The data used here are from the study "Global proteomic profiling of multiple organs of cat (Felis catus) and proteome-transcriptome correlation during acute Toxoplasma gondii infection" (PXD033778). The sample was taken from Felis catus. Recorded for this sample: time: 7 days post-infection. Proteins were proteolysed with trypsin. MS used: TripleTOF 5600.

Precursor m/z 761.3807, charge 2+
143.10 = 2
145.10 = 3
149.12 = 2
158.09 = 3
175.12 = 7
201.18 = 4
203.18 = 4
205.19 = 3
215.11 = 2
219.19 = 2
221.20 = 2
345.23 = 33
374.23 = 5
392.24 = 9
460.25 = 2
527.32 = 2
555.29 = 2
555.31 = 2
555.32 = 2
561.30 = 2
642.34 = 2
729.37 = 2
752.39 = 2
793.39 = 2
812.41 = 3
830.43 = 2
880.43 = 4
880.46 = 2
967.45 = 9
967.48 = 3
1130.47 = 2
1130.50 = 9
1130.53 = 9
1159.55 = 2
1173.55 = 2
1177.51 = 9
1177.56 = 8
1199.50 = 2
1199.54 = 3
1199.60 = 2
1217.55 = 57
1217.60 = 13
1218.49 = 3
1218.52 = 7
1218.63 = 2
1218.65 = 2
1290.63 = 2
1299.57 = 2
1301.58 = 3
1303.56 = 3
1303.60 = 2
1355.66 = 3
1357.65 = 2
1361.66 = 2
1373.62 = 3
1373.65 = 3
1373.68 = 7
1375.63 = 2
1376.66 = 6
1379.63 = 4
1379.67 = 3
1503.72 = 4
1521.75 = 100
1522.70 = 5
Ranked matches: {"[iTRAQ8plex]-SYSSTMTDLGR": "99%"}
Chemical formula: C56[13C]7H104N17[15N]O23S; Backbone bonds with an ion: 10 of 10; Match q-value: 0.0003; From protein: Sorbin and SH3 domain containing 2 (SORBS2, A0ABI7X4B2); Residues: 1244-1254; Organism: Felis catus; Neutral mass: 1520.747 Da
Matched peaks: 175.12: y1 +R, 345.23: y3 +LG, 460.25: y4 +D, 561.30: y5 +T, 793.39: y7 +TM, 880.43: y8 +S, 967.45: y9 +S, 1130.50: y10 +Y, 392.24: b1 +[iTRAQ8plex]-S, 555.31: b2 +Y, 642.34: b3 +S, 729.37: b4 +S, 830.43: b5 +T, 1177.51: b8 +MTD, 1290.63: b9 +L, 158.09: y1-NH3, 215.11: y2-NH3, 812.41: b5-H2O, 527.32: a2, 1521.75: precursor